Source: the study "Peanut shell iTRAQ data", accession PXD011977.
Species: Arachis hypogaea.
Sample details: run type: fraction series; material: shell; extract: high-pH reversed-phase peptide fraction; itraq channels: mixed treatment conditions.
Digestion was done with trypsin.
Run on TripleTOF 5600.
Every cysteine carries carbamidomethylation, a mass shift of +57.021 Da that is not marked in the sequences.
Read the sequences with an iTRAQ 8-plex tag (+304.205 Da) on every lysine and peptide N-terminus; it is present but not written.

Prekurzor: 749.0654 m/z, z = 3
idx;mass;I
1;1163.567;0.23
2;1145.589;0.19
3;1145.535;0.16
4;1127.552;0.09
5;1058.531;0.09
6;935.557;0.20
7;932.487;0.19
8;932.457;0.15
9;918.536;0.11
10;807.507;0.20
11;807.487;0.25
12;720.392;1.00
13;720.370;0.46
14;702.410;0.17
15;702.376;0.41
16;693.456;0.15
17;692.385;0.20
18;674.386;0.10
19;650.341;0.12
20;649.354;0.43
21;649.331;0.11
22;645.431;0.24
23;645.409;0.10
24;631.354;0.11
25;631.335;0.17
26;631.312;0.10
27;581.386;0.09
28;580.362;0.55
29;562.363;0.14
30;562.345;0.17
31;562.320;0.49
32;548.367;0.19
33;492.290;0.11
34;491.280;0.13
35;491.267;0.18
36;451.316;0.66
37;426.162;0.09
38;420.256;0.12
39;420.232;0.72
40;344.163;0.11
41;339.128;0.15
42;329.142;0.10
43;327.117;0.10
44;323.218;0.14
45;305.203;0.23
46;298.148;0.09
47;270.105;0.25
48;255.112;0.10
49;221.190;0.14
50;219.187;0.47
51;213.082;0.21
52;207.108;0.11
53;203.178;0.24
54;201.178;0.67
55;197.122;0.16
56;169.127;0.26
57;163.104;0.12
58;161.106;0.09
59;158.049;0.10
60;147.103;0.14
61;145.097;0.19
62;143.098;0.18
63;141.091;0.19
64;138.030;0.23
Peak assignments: 451.316 [y1], 580.362 [y2], 693.456 [y3], 807.487 [y4], 935.557 [y5], 420.232 [b1], 491.280 [b2], 562.320 [b3], 649.354 [b4], 720.392 [b5], 932.457 [b7], 1163.567 [b10], 562.345 [y2-H2O], 918.536 [y5-NH3], 631.335 [b4-H2O], 702.376 [b5-H2O], 1058.531 [b9-H2O], 1145.535 [b10-H2O]
Potential peptides:
* DAASAPDGSSFQNLEK [near certain]
Share of listed intensity explained: 43% | Protein match: Glycosyltransferase (Ahy_A06g030590, A0A445CWL7) | Location: 461-476 | Organism: Arachis hypogaea | Neutral mass: 2244.174 Da | Residues whose order the peaks leave open: P6-D7, G8-S10